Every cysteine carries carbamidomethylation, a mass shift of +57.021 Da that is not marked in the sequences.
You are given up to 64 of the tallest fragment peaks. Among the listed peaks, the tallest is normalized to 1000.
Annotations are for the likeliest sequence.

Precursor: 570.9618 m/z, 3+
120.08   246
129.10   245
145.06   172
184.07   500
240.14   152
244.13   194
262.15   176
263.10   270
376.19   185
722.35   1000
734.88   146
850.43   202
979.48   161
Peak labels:
- y2+, 262.15
- y6+, 722.35
- y7+, 850.43
- y8+, 979.48
- b2+, 145.06
- b3+, 244.13
- DF internal, 263.10
- IDF internal, 376.19
- Imm-F, 120.08
Candidate: SGVIDFLEKPFSESR (fairly confident)
PTMs: none
Mass error: +0.7 ppm
Backbone bonds with an ion: 6 of 14
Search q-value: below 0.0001
Protein: Two-component response regulator FixJ (fixJ, A0A0H3C6K9)
Measured neutral mass: 1709.864 Da

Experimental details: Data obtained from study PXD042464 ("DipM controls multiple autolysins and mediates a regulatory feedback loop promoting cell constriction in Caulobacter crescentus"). Species: Caulobacter vibrioides. Sample details: strain: NA1000 derivative; material: cells; extract: anti-FLAG co-immunoprecipitation after formaldehyde crosslinking. Digestion protease: trypsin. Measured on Q Exactive Plus (HCD).